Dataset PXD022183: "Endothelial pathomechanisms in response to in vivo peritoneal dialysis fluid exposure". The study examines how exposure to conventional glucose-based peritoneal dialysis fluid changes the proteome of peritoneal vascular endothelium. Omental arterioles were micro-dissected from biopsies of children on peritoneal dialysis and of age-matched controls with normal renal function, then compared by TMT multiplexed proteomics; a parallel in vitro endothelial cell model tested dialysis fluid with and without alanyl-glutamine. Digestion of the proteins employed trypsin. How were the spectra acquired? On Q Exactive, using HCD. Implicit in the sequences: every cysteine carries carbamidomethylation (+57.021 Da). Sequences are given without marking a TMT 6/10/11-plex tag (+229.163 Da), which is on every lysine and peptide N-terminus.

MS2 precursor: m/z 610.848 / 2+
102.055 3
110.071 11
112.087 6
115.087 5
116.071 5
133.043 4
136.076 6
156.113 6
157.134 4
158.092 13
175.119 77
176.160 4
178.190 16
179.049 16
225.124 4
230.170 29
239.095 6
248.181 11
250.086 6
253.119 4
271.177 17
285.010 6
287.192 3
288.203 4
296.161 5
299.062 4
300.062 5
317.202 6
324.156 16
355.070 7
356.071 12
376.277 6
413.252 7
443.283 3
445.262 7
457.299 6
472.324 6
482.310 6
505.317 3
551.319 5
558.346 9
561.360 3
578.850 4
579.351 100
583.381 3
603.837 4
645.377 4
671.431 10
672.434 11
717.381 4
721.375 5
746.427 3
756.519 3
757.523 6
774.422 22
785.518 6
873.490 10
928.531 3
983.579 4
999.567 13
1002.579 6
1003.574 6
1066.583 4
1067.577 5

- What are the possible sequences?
  SQLLIM[Oxidation]DR
Certainty: 95%

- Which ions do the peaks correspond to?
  [(112.087, "imm. R-NH3"), (158.092, "y(1)-NH3+"), (175.119, "y(1)+"), (230.170, "tag ion"), (317.202, "b(1)+"), (445.262, "b(2)+"), (558.346, "b(3)+"), (578.850, "precursor-CH4SO++"), (671.431, "b(4)+")]

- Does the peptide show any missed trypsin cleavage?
  No missed sites.

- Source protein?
  Syntaxin-binding protein 2 (STXBP2, Q15833), residues 228 to 235.